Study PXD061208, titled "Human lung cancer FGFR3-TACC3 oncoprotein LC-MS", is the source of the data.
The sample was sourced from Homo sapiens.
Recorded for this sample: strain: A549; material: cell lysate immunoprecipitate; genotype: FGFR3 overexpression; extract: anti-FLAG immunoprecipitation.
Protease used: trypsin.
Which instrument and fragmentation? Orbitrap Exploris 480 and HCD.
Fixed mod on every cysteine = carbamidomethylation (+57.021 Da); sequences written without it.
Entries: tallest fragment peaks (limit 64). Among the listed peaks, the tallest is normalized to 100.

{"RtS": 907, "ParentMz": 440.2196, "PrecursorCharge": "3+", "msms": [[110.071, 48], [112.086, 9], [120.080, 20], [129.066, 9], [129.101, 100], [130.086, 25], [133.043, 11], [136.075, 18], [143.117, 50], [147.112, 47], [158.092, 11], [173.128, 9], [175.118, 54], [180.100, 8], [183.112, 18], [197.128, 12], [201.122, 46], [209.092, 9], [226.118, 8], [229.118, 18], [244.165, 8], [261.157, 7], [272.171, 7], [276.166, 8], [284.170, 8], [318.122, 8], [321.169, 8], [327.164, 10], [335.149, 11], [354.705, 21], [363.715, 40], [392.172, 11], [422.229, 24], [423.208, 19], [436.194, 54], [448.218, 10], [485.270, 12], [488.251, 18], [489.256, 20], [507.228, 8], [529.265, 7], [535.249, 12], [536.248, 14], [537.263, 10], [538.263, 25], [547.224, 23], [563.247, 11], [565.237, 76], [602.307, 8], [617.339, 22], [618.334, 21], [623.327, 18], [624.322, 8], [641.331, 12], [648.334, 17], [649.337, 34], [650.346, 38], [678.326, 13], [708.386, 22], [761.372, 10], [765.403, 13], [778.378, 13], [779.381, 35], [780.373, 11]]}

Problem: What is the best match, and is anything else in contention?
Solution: DKRPGSLETCR
P(correct): 99%
Close rivals: none close

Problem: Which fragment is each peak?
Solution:
112.086,Imm-R-NH3
133.043,Imm-C(cam)
158.092,y1-NH3
175.118,y1
226.118,b2-H2O
318.122,y2-NH3
321.169,b6^2
335.149,y2
436.194,y3
529.265,y9-H2O^2
538.263,y9^2
547.224,y4-H2O
565.237,y4
602.307,y10^2
623.327,b6-H2O
641.331,b6
678.326,y5